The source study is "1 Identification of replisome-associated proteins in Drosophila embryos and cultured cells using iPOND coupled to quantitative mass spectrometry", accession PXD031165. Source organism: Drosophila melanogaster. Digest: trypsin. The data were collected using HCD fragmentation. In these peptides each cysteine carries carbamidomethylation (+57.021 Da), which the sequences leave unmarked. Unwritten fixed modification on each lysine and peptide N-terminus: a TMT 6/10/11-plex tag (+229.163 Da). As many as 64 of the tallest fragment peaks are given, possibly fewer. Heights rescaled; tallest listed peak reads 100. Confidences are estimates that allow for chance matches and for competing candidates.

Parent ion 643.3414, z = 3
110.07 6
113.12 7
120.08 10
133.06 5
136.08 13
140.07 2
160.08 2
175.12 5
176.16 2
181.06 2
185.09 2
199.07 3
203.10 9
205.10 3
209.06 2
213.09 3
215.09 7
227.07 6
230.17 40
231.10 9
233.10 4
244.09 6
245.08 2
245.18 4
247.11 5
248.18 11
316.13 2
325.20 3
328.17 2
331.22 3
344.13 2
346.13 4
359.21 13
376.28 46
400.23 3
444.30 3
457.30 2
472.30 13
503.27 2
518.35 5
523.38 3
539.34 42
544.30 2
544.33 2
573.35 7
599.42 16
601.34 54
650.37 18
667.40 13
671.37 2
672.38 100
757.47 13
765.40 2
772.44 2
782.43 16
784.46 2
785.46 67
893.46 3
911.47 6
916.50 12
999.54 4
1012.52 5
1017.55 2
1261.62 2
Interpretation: ELEALMTEDQYK
Reliability: secure, 99%
Mods: only the fixed ones; Elemental formula: C79[13C]8H140N16[15N]2O28S; Theoretical neutral mass: 1927.0014 Da; Precursor mass error: +0.5 ppm; Bond coverage: 11 of 11; Organism: Drosophila melanogaster; Neutral mass: 1927.002 Da
Peak identities:
136.08 immonium Y
203.10 int TE-CO
205.10 int MT-CO
213.09 int TE-H2O
215.09 int MT-H2O
227.07 int ED-H2O
230.17 intact tag
231.10 int TE
233.10 int MT
244.09 int DQ
245.08 int ED
331.22 a1
346.13 int TED
359.21 b1
376.28 y1
444.30 a2
472.30 b2
539.34 y2
573.35 a3
601.34 b3
650.37 y3-NH3
667.40 y3
672.38 b4
757.47 a5
765.40 y4-NH3
782.43 y4
785.46 b5
893.46 y5-H2O
911.47 y5
916.50 b6
999.54 b7-H2O
1012.52 y6
1017.55 b7
1261.62 b9